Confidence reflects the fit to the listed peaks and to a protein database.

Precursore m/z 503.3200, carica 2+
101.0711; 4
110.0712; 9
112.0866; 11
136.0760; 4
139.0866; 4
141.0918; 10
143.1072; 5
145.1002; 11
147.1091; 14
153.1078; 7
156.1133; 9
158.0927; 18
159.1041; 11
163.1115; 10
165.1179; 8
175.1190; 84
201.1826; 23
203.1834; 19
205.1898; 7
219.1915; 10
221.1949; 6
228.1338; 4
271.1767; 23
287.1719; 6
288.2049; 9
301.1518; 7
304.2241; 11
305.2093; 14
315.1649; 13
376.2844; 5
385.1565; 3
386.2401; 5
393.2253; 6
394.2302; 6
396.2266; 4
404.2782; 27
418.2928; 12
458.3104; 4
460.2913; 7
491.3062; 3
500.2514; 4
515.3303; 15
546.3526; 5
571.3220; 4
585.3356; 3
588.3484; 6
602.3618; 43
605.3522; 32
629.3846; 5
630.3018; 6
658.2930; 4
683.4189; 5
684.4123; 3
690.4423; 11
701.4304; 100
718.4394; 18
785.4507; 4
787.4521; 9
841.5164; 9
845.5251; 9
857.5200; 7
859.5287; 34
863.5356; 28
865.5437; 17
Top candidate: (+304.21)-VSGGILR (0.99)
Modifications: an iTRAQ 8-plex tag on the N-terminus
Calculated monoisotopic mass: 1004.6285 Da
Precursor error: -3.1 ppm
Matched intensity: 39%
Cleavages seen: 6 of 6
Neutral mass: 1004.625 Da
Labelled peaks: R-NH3 immonium (112.0866) | y(1)-NH3 (158.0927) | y(1) (175.1190) | internal-GGI (228.1338) | y(2)-NH3 (271.1767) | y(2) (288.2049) | internal-SGGI (315.1649) | a(1) (376.2844) | b(1) (404.2782) | y(4) (458.3104) | b(2) (491.3062) | y(5) (515.3303) | y(6)-NH3 (585.3356) | y(6) (602.3618) | b(4) (605.3522) | a(5) (690.4423) | b(5) (718.4394)

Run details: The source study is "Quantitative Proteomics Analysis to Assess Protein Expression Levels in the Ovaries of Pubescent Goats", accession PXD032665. Sample origin: Capra hircus. Conditions of this sample: strain: Anhui white goat; material: ovary; itraq mix: prepubertal and pubertal ovaries. The peptides result from digestion with trypsin. Spectrometer: Q Exactive HF.